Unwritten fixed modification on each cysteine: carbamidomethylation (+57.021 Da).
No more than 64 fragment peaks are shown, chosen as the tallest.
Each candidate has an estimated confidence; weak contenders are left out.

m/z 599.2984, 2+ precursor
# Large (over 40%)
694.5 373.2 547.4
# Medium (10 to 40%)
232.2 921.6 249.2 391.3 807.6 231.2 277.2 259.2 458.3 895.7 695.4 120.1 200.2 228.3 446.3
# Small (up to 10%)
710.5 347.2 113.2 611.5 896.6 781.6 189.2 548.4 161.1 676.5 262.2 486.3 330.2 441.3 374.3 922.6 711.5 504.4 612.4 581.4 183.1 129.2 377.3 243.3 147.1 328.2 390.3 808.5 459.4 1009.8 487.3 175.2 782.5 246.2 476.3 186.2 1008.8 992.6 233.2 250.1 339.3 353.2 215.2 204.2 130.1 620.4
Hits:
1. EFNIFTVDGR [near certain]
PTMs: none | Theoretical neutral mass: 1196.5826 Da | Error: -0.3 ppm | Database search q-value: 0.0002 | Taxon: Deinococcus radiodurans | Residues whose order the peaks leave open: E1-F2
Peaks accounted for: imm(F) = 120.1, y1 = 175.2, y2-NH3 = 215.2, y2 = 232.2, a2 = 249.2, b2-H2O = 259.2, b2 = 277.2, y3-NH3 = 330.2, y3 = 347.2, b3-H2O = 373.2, b3 = 391.3, y4 = 446.3, a4 = 476.3, b4-H2O = 486.3, b4 = 504.4, y5 = 547.4, y5 M+1 = 548.4, y6-H2O = 676.5, y6 = 694.5, y6 M+1 = 695.4, y7 = 807.6, y7 M+1 = 808.5, y8 = 921.6, y8 M+1 = 922.6

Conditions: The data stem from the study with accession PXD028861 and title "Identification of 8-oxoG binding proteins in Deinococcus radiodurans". The sample is from Deinococcus radiodurans R1 = ATCC 13939 = DSM 20539. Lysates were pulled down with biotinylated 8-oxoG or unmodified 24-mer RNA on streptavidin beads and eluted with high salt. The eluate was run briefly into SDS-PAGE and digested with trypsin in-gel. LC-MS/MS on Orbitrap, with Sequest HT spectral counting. Conditions of this sample: strain: R1 (ATCC 13939); material: whole-cell lysate; genotype: wild type; treatment: 8-oxoG-modified RNA bait; medium: TGY; time: harvested at OD600 0.8; extract: RNA affinity pull-down eluate. The protease here was trypsin. Precursor fragmentation: HCD. The fragment scans are low resolution (about ±0.5 m/z).